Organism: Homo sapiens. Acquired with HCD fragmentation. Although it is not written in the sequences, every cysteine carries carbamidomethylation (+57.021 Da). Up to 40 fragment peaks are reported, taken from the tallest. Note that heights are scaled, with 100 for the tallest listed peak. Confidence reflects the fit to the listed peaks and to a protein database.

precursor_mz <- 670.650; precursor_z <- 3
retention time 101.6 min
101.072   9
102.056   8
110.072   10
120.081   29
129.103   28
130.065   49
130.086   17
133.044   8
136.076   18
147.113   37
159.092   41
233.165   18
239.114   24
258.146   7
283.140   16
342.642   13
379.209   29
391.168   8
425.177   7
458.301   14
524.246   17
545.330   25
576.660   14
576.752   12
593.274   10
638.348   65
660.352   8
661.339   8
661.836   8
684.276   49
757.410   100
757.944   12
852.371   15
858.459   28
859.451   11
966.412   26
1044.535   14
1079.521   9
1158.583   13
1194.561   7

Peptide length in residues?
A total of 18 residues.

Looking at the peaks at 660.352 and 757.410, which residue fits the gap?
Gap 97.058: proline (P), residue mass 97.053.

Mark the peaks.
147.113  y1 +K
458.301  y4 +PTI
545.330  y5 +S
660.352  y6 +D
757.410  y7 +P
379.209  y7 2+
858.459  y8 +T
1044.535  y9 +W
1158.583  y10 +N
239.114  b2 +TH
425.177  b4 +GE
524.246  b5 +V
684.276  b6 +C
342.642  b6 2+
391.168  b7 2+ +P
852.371  b8 +A
966.412  b9 +N
576.752  b10 2+ +W
129.103  y1-H2O
130.086  y1-NH3
283.140  int. PAN
102.056  immonium E
110.072  immonium H
133.044  immonium C(cam)
159.092  immonium W

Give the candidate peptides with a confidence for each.
THGEVCPANWTPDSPTIK
Estimated probability: 0.99